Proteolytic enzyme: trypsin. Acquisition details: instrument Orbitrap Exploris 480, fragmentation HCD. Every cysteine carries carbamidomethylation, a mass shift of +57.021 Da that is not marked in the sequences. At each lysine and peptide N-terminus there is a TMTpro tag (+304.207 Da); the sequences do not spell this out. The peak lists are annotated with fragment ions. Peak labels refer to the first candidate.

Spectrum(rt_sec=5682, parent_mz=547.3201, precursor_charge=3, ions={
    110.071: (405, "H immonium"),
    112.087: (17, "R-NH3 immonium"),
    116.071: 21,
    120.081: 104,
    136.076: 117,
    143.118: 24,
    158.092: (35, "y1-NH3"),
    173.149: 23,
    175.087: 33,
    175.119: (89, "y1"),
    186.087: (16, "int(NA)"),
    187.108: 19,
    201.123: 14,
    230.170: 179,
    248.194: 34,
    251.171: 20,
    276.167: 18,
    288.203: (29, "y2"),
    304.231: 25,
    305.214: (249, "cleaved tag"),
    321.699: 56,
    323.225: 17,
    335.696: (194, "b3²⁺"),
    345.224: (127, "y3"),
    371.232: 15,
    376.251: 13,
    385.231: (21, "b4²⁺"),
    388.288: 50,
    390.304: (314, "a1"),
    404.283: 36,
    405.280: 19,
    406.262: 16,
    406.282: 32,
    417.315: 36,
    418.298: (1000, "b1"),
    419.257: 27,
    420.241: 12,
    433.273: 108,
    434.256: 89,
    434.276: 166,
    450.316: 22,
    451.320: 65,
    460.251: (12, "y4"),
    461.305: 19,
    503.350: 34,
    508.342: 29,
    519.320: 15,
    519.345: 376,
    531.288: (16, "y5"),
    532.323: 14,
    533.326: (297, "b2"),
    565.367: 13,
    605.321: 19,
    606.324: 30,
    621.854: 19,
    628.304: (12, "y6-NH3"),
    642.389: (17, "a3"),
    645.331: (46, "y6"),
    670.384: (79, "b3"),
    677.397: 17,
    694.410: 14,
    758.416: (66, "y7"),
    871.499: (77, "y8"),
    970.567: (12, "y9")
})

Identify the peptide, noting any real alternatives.
  IDHVLLNADGIR	99%

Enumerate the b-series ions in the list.
b1, b2, b3 and b4.

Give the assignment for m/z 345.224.
Identity of m/z 345.224: y3 - the last 3 residues (GIR), charge 1+.

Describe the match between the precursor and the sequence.
We calculate m/z 547.3199, so the error is +0.4 ppm.